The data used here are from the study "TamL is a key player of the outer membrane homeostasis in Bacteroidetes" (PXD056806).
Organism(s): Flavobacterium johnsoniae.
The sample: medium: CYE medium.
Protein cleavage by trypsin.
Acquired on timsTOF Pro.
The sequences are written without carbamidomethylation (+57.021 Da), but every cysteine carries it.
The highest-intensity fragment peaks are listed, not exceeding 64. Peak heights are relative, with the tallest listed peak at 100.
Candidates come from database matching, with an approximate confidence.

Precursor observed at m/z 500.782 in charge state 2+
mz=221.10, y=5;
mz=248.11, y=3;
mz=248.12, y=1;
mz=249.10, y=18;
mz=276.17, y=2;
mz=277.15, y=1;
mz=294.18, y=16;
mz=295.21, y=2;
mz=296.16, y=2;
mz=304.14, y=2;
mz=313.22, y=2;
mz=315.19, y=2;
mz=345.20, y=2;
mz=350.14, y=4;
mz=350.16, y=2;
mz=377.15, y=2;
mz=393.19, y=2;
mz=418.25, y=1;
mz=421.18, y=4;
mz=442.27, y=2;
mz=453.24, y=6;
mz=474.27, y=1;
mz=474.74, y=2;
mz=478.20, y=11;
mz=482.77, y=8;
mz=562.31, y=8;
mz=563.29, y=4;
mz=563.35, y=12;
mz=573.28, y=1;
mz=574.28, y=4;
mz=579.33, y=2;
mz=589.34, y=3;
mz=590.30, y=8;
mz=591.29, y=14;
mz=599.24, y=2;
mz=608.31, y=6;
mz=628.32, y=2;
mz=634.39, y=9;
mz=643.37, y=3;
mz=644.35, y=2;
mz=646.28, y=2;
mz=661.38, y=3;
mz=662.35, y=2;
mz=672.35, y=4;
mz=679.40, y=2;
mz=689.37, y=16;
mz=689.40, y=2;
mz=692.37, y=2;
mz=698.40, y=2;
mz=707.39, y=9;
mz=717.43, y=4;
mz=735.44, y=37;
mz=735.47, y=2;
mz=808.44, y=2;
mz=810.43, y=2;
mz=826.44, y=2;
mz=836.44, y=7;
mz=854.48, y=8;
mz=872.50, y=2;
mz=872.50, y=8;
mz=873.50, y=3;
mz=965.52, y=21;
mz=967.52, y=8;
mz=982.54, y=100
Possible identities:
1. QHTAGLVFK - high
Theoretical neutral mass: 999.5502 Da
Bond coverage: 7 of 8
Neutral mass: 999.549 Da
What each peak is:
y7	735.44
b2-NH3	249.10
y2	294.18
b7-H2O	689.37
b6-NH3	591.29
y5	563.35
b5-NH3	478.20
y6	634.39
b7	707.39
y8-H2O	854.48
b6-H2O	590.30
b8-H2O	836.44
b6	608.31
b3-NH3	350.14
b4-NH3	421.18
y7-H2O	717.43
b2-H2O	248.11
y2-H2O	276.17
y8	872.50
y2-NH3	277.15
b5 2+	248.12